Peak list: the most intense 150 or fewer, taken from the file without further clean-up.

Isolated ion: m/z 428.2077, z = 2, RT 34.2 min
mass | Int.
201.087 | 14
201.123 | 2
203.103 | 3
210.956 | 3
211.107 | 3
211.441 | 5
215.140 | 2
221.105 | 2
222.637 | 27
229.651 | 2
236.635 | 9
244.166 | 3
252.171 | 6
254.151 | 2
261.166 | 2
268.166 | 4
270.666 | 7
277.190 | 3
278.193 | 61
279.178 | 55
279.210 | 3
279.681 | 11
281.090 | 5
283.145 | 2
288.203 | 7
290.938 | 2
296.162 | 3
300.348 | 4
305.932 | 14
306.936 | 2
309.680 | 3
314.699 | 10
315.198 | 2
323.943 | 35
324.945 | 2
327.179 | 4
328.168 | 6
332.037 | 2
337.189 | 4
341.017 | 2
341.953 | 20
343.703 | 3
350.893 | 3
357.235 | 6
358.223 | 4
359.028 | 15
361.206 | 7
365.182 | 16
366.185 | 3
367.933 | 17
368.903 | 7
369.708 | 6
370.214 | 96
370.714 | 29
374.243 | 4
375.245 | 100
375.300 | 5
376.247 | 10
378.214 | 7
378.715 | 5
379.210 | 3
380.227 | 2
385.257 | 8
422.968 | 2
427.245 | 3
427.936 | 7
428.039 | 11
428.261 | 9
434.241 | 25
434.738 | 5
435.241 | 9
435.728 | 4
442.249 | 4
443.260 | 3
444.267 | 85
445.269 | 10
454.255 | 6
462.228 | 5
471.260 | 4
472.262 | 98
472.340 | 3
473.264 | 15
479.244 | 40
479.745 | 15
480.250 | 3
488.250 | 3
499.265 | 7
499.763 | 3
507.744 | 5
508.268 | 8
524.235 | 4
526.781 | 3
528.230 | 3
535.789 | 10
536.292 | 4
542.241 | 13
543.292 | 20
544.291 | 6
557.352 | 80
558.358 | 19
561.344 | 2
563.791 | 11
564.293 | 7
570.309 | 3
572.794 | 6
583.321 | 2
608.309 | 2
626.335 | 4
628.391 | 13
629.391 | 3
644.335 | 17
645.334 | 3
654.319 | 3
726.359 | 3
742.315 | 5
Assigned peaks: [(278.193, "y2"), (375.245, "y3"), (542.241, "y4"), (328.168, "y5 2+"), (726.359, "y6"), (201.087, "b2"), (261.166, "y2-NH3"), (357.235, "y3-H2O"), (358.223, "y3-NH3"), (444.267, "y4-H3PO4"), (524.235, "y4-H2O"), (222.637, "y4-H3PO4 2+"), (557.352, "y5-H3PO4"), (279.178, "y5-H3PO4 2+"), (628.391, "y6-H3PO4"), (314.699, "y6-H3PO4 2+"), (296.162, "b3-H2O"), (281.090, "internal LS[Phospho]"), (279.681, "y5-H3PO4 2+ 13C"), (315.198, "y6-H3PO4 2+ 13C"), (376.247, "y3 13C"), (445.269, "y4-H3PO4 13C"), (558.358, "y5-H3PO4 13C"), (629.391, "y6-H3PO4 13C")]
Best match: EALS[Phospho]PPR[Label:13C(6)] (0.99)
Chemical formula: C27[13C]6H57N10O14P
Monoisotopic mass: 854.3995 Da
Mass error: +1.6 ppm
Intensity explained: 40%
Backbone bonds with an ion: 5 of 6
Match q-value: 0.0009
Protein match: Methyl-CpG-binding domain protein 4 (MBD4, O95243)
Organism: Homo sapiens
Order not shown by the fragments: P6-R7

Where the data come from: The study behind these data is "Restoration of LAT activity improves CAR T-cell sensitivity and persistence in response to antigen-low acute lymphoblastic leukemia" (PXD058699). This sample is of Homo sapiens origin. Sample conditions: strain: Jurkat (CD22BBz CAR clone) co-incubated with NALM6; material: cells; time: 15 min co-incubation; extract: phosphopeptides (TiO2 and Fe-NTA enrichment); fraction: high pH fraction 6. Digest: trypsin. The instrument in this experiment was Q Exactive HF-X; ions were fragmented by HCD.